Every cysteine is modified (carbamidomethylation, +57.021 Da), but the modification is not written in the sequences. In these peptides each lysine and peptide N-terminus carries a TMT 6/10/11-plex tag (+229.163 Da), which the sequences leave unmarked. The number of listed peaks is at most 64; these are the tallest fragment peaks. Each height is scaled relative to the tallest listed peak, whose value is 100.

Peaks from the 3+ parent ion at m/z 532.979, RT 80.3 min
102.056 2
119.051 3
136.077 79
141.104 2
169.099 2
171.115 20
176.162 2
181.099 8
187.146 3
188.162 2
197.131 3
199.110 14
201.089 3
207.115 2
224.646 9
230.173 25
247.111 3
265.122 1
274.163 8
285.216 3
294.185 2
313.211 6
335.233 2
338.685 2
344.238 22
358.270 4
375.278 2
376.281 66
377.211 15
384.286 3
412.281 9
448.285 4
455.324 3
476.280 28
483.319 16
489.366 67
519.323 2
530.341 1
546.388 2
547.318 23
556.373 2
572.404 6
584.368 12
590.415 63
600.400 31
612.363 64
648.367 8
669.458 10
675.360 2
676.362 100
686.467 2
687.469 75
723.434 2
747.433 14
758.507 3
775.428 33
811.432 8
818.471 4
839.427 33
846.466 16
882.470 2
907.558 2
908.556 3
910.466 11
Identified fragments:
* 102.056 = immonium E
* 136.077 = immonium Y
* 141.104 = AP-CO internal
* 169.099 = AP internal
* 171.115 = VA internal
* 181.099 = PT-H2O internal
* 199.110 = PT internal
* 201.089 = AE internal
* 230.173 = tag ion
* 335.233 = y4-H2O²⁺
* 344.238 = y4²⁺
* 358.270 = y1-H2O
* 376.281 = y1
* 377.211 = b1
* 412.281 = b2-CH4SO
* 448.285 = a2
* 476.280 = b2
* 483.319 = b3-CH4SO
* 489.366 = y2
* 519.323 = a3
* 547.318 = b3
* 572.404 = y3-H2O
* 590.415 = y3
* 612.363 = b4-CH4SO
* 648.367 = a4
* 669.458 = y4-H2O
* 676.362 = b4
* 687.469 = y4
* 758.507 = y5
* 775.428 = b5-CH4SO
* 811.432 = a5
* 839.427 = b5
* 846.466 = b6-CH4SO
* 882.470 = a6
* 910.466 = b6
Plausible peptides:
* M(+15.99)VAEYAPTLK, confident, 99%
PTMs: oxidation on M1; Chemical formula: C67[13C]8H123N13[15N]2O20S; Monoisotopic mass: 1595.8999 Da; Intensity explained: 86%; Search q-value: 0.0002; Taxon: Desulfitobacterium hafniense; Neutral mass: 1595.915 Da

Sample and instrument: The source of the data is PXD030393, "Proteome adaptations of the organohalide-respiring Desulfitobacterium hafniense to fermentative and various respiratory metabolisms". Origin (species): Desulfitobacterium hafniense DCB-2. Sample conditions: strain: DCB-2; material: cells; extract: OFF-Gel peptide fraction; fraction: 07. The peptides result from digestion with trypsin. The instrument was Orbitrap Fusion Lumos, and the fragmentation method was HCD.